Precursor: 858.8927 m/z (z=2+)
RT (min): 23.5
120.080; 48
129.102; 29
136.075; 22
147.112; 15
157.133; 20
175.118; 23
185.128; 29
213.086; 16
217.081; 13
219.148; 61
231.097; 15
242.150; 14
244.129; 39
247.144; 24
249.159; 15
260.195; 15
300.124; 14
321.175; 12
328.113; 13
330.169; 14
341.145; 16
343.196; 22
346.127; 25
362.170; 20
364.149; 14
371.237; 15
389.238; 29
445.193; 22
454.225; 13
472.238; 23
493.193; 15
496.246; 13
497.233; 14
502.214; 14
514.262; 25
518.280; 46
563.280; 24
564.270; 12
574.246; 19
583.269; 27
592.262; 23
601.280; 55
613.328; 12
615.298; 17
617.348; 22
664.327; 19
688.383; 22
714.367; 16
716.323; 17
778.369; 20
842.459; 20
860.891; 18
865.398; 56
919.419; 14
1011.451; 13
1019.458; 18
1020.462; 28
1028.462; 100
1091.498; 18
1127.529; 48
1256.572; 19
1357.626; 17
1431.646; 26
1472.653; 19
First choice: no peptide assigned

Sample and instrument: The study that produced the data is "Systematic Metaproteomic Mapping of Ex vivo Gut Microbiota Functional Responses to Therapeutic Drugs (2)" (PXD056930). Experimental condition: organism: human gut metagenome; material: feces (ex vivo cultured gut microbiota). Peptides were produced with trypsin as the protease. MS2 spectra: HCD, acquired on Orbitrap Exploris 480.